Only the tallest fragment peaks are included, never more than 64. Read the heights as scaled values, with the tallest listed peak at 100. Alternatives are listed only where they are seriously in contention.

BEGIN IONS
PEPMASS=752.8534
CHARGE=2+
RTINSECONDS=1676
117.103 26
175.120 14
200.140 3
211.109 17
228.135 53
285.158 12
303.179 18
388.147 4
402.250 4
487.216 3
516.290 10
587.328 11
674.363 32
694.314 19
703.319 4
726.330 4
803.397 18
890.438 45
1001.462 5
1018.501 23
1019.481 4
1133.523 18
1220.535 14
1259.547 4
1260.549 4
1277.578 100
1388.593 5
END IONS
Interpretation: VQGSDQSESANVQR 99%
Monoisotopic mass: 1503.6914 Da
Mass error: +0.6 ppm
Backbone bonds with an ion: 13 of 13
Observed mass: 1503.692 Da
Order not fixed by the main ion series: none
Ion assignments: [(175.120, "y1"), (200.140, "a2"), (211.109, "b2-17"), (228.135, "b2"), (285.158, "b3"), (303.179, "y2"), (388.147, "int QGSD"), (402.250, "y3"), (487.216, "b5"), (516.290, "y4"), (587.328, "y5"), (674.363, "y6"), (694.314, "y13-18^2"), (703.319, "y13^2"), (803.397, "y7"), (890.438, "y8"), (1001.462, "y9-17"), (1018.501, "y9"), (1133.523, "y10"), (1260.549, "y12-17"), (1277.578, "y12"), (1388.593, "y13-17")]

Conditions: Protease used: trypsin. Acquisition instrument: Q Exactive.